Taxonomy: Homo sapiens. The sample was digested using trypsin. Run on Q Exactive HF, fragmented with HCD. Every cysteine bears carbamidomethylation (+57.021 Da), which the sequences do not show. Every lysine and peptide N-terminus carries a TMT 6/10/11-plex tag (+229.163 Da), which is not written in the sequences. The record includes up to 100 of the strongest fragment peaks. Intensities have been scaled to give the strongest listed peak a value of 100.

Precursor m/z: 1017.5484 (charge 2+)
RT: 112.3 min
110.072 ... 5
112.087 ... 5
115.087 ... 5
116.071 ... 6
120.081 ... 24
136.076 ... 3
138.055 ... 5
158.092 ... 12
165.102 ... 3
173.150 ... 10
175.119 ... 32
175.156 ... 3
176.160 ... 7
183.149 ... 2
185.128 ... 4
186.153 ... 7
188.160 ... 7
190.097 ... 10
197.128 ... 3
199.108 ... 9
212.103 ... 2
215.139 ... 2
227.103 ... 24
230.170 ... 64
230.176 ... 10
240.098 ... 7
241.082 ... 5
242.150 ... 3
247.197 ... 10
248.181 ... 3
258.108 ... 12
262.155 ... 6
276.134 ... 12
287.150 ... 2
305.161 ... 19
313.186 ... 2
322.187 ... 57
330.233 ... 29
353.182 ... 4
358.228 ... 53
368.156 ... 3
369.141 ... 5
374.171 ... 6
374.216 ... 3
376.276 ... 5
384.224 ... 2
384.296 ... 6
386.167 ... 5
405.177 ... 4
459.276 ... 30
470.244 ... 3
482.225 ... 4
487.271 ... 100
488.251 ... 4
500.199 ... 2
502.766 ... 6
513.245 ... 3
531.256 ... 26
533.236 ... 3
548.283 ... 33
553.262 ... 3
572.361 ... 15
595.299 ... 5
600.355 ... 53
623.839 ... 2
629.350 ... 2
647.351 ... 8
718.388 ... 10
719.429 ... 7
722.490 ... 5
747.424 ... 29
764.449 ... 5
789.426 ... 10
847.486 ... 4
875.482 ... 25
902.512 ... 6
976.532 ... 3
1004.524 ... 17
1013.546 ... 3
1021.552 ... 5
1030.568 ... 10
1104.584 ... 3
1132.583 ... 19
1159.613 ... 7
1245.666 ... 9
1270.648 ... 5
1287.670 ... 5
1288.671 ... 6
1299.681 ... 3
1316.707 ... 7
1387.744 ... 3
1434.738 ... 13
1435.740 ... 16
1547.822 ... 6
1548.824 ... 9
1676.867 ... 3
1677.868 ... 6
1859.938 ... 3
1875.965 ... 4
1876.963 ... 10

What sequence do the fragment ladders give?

The precursor is at m/z 1017.5484, its charge is 2+, and its neutral mass is 2033.082 Da.

The y series goes from the C-terminus, and its starting value is water plus a proton (19.018):
y1 175.119: +156.101 = R
y2 322.187: +147.068 = F
y4 548.283: +226.096 = a gap that could be E + P
y5 647.351: +99.068 = V
y6 718.388: +71.037 = A
y7 789.426: +71.038 = A
y8 902.512: +113.086 = L/I
y9 1030.568: +128.056 = Q
y10 1159.613: +129.045 = E
y11 1287.670: +128.057 = Q
y12 1434.738: +147.068 = F
y13 1547.822: +113.084 = L/I
y14 1676.867: +129.045 = E
From the final y ion to the whole peptide (MH+): 357.22 = Q with the terminal +229.16

b series read N-terminus first; origin at a proton (1.007):
b1 358.228: +357.221 = Q with the terminal +229.16
b2 487.271: +129.043 = E
b3 600.355: +113.084 = L/I
b4 747.424: +147.069 = F
b5 875.482: +128.058 = Q
b6 1004.524: +129.042 = E
b7 1132.583: +128.059 = Q
b8 1245.666: +113.083 = L/I
b9 1316.707: +71.041 = A
b10 1387.744: +71.037 = A

These steps get as far as QELFQEQLAAV(226.096 Da)FR, leaving the gaps open. I and L are not distinguished.

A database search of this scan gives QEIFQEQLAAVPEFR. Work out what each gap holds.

226.096 = PE (calculated 226.095)
Peptide mass: 2033.078 Da (calculated).

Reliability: near certain, 99%
Ions assigned: 112.087 (R-NH3 immonium) | 120.081 (F immonium) | 158.092 (y1-NH3) | 175.119 (y1) | 185.128 (int(LA)) | 197.128 (int(VP)) | 199.108 (int(PE-CO)) | 227.103 (int(PE)) | 230.170 (cleaved tag) | 240.098 (int(QE-H2O)) | 242.150 (int(QL)) | 258.108 (int(QE)) | 276.134 (int(FQ)) | 305.161 (y2-NH3) | 313.186 (int(QLA)) | 322.187 (y2) | 330.233 (a1) | 358.228 (b1) | 368.156 (int(QEQ-H2O)) | 374.171 (int(PEF)) | 384.224 (int(QLAA)) | 386.167 (int(QEQ)) | 405.177 (int(FQE)) | 459.276 (a2) | 470.244 (b2-NH3) | 487.271 (b2) | 531.256 (y4-NH3) | 533.236 (int(FQEQ)) | 548.283 (y4) | 572.361 (a3) | 600.355 (b3) | 647.351 (y5) | 718.388 (y6) | 719.429 (a4) | 747.424 (b4) | 789.426 (y7) | 847.486 (a5) | 875.482 (b5) | 902.512 (y8) | 976.532 (a6) | 1004.524 (b6) | 1013.546 (y9-NH3) | 1030.568 (y9) | 1104.584 (a7) | 1132.583 (b7) | 1159.613 (y10) | 1245.666 (b8) | 1270.648 (y11-NH3) | 1287.670 (y11) | 1288.671 (y11 isotope) | 1299.681 (b9-NH3) | 1316.707 (b9) | 1387.744 (b10) | 1434.738 (y12) | 1435.740 (y12 isotope) | 1547.822 (y13) | 1548.824 (y13 isotope) | 1676.867 (y14)